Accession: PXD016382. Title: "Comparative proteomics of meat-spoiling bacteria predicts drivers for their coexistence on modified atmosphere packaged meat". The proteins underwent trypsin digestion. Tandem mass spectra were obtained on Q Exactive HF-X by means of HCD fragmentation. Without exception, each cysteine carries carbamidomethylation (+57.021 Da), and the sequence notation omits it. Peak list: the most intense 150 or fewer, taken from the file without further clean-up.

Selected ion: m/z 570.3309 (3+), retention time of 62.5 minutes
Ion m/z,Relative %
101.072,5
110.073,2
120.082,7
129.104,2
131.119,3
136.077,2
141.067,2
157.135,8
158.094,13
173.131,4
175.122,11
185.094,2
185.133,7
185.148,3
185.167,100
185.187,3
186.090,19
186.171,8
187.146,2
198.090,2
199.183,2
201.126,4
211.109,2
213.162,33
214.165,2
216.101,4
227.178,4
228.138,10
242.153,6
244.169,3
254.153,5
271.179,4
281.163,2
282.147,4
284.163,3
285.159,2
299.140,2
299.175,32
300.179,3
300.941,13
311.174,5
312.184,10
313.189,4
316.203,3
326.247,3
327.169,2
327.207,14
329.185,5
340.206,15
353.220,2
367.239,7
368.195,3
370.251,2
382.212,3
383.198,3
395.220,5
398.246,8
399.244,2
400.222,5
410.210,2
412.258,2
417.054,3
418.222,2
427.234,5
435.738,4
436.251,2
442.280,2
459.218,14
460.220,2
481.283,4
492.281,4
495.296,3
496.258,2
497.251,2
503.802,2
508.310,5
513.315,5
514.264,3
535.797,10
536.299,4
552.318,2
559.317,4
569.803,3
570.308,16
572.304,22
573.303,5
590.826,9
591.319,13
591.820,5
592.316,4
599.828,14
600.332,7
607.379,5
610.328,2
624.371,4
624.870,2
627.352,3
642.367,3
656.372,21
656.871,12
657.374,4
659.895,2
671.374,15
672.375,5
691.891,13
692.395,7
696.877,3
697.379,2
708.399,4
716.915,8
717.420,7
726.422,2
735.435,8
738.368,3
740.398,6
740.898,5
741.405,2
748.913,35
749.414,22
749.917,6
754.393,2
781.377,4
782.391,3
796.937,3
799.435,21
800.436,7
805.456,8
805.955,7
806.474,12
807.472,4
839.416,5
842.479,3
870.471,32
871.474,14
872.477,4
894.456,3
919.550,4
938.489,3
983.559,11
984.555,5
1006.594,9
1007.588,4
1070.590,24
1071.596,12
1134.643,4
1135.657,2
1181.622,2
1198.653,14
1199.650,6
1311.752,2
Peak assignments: 175.12 = y1+, 312.18 = y2+, 459.22 = y3+, 572.30 = y4+, 671.37 = y5+, 799.44 = y6+, 400.22 = y6++, 870.47 = y7+, 435.74 = y7++, 983.56 = y8+, 492.28 = y8++, 1070.59 = y9+, 535.80 = y9++, 1198.65 = y10+, 599.83 = y10++, 656.37 = y11++, 691.89 = y12++, 748.91 = y13++, 805.46 = y14++, 213.16 = b2+, 327.21 = b3+, 398.25 = b4+, 726.42 = b7+, 158.09 = y1-NH3+, 395.22 = y3-CH4SO+, 607.38 = y5-CH4SO+, 735.44 = y6-CH4SO+, 806.47 = y7-CH4SO+, 1006.59 = y9-CH4SO+, 503.80 = y9-CH4SO++, 1181.62 = y10-NH3+, 590.83 = y10-H2O++, 591.32 = y10-NH3++, 624.37 = y11-CH4SO++, 659.90 = y12-CH4SO++, 716.92 = y13-CH4SO++, 740.40 = y13-NH3++, 796.94 = y14-NH3++, 185.17 = a2+, 370.25 = a4+, 173.13 = int(SL-CO), 186.09 = int(NA), 198.09 = int(QS-H2O), 201.13 = int(SL), 216.10 = int(QS), 228.14 = int(LN), 242.15 = int(LQ), 299.18 = int(LNA), 311.17 = int(LQS-H2O), 313.19 = int(ALQ), 329.19 = int(LQS), 412.26 = int(LNAL), 427.23 = int(NALQ), 101.07 = Q immonium, 110.07 = H immonium, 186.17 = a2+ isotope, 214.17 = b2+ isotope, 300.18 = int(LNA) isotope, 460.22 = y3+ isotope, 536.30 = y9++ isotope, 573.30 = y4+ isotope, 591.82 = y10-NH3++ isotope, 592.32 = y10-NH3++ 2nd isotope, 600.33 = y10++ isotope, 624.87 = y11-CH4SO++ isotope, 656.87 = y11++ isotope, 657.37 = y11++ 2nd isotope, 672.38 = y5+ isotope, 692.40 = y12++ isotope, 717.42 = y13-CH4SO++ isotope, 740.90 = y13-NH3++ isotope, 741.41 = y13-NH3++ 2nd isotope, 749.41 = y13++ isotope, 749.92 = y13++ 2nd isotope, 800.44 = y6+ isotope, 805.96 = y14++ isotope, 807.47 = y7-CH4SO+ isotope, 871.47 = y7+ isotope, 872.48 = y7+ 2nd isotope, 984.56 = y8+ isotope, 1071.60 = y9+ isotope, 1199.65 = y10+ isotope
Candidates, best first:
1) VLNALQSLAQVLM(+15.99)HR 99%
Mass error: +14.9 ppm; Intensity explained: 77%; Cleavages seen: 14 of 14; Protein match: RNA-binding protein KhpB (jag, A0AAW9K8E4); Location: 145-159; Taxon: Carnobacterium maltaromaticum; Measured neutral mass: 1707.971 Da